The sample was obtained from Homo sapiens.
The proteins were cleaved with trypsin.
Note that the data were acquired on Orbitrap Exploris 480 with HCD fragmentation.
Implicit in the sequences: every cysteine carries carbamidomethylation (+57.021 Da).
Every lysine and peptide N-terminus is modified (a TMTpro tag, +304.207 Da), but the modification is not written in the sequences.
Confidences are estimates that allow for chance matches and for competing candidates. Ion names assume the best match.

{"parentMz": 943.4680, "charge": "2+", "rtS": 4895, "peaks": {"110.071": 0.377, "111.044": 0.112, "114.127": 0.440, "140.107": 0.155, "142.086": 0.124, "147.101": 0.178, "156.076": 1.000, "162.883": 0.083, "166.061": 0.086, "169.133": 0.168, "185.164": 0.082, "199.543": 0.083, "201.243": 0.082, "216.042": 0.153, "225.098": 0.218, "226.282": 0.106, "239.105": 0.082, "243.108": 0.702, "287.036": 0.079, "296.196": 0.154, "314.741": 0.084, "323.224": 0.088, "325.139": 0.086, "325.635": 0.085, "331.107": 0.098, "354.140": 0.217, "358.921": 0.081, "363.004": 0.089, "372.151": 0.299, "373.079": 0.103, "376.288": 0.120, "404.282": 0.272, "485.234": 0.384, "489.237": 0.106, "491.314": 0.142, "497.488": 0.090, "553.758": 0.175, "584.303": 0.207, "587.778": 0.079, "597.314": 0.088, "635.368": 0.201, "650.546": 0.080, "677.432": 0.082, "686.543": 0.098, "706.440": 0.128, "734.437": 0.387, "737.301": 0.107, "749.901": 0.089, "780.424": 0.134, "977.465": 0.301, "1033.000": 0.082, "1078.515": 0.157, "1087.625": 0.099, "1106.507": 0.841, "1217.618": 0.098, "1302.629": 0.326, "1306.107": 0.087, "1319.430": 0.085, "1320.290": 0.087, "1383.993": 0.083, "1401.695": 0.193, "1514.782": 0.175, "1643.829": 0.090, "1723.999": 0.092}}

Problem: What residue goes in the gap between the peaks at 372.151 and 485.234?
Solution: It works out to 113.083, which fits leucine or isoleucine (L/I) (residue mass 113.084).

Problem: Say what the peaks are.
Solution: 156.076 = y1 +H; 243.108 = y2 +S; 372.151 = y3 +E; 485.234 = y4 +I; 584.303 = y5 +V; 780.424 = y7 +PV; 404.282 = b1 +V; 491.314 = b2 +S; 635.368 = b4 +SG; 734.437 = b5 +V; 977.465 = b6 +Y[+79.9663]; 1106.507 = b7 +E; 1302.629 = b9 +PV; 1401.695 = b10 +V; 1514.782 = b11 +I; 1643.829 = b12 +E; 225.098 = y2-H2O; 354.140 = y3-H2O; 376.288 = a1; 706.440 = a5; 1078.515 = a7; 296.196 = internal-PVV; 373.079 = internal-Y[+79.9663]E; 110.071 = imm(H); 216.042 = imm(Y(ph))

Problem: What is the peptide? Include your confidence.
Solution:
1. VSSGVY[+79.9663]EPVVIESH (prob. 99%)